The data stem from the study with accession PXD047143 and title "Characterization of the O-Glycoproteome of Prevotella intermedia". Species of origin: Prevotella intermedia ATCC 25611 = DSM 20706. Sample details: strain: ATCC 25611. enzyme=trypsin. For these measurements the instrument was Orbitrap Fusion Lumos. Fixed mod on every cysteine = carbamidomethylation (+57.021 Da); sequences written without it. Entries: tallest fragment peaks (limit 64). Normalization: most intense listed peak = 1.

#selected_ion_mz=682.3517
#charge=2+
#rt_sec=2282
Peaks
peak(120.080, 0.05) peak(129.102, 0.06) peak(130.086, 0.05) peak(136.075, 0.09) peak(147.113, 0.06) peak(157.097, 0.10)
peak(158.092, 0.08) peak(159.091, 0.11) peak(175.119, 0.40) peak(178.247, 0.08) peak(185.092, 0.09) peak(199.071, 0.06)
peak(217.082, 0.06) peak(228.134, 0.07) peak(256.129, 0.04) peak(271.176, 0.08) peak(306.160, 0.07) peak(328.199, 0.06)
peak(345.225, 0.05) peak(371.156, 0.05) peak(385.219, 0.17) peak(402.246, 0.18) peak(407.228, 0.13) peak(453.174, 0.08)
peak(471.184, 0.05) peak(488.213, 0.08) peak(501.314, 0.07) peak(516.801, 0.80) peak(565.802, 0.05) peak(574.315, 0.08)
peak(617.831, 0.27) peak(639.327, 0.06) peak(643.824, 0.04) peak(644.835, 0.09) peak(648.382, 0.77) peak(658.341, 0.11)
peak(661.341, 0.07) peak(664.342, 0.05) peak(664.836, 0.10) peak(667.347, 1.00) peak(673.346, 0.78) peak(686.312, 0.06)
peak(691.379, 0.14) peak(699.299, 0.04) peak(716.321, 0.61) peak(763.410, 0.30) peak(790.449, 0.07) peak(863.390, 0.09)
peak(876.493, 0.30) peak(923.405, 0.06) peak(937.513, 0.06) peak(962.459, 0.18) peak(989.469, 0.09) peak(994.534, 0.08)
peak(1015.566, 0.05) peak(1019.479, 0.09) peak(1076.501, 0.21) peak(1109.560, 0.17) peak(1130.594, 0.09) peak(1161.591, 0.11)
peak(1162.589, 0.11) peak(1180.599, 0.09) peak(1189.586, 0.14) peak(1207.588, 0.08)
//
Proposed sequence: (ac)-SSDRIDFVGGLR (prob. 0.85)
Molecular formula: C58H94N18O20 | Calculated monoisotopic mass: 1362.6892 Da | Matched intensity: 67% | Bond coverage: 11 of 11 | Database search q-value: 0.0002 | Observed mass: 1362.689 Da | Residues the ladder does not order: none
Labelled peaks: y9^2+ at 516.801; precursor-H2O^2+ at 673.346; y6 at 648.382; b6 at 716.321; y1 at 175.119; y7 at 763.410; y8 at 876.493; y11^2+ at 617.831; b10 at 1076.501; b8 at 962.459; y4 at 402.246; y4-NH3 at 385.219; b11 at 1189.586; a11 iso1 at 1162.589; a11 at 1161.591; internal VG at 157.097; b7 at 863.390; y10-NH3 at 1130.594; b9 at 1019.479; y2-NH3 at 271.176; y10^2+ at 574.315; b4 at 488.213; y1-NH3 at 158.092; internal GGL at 228.134; y5 at 501.314; b2-H2O at 199.071; internal VG-CO at 129.102; y3-NH3 at 328.199; b2 at 217.082; b4-NH3 at 471.184; y9-NH3 at 1015.566; y3 at 345.225; F immonium at 120.080; y10-NH3^2+ at 565.802; b6-NH3 at 699.299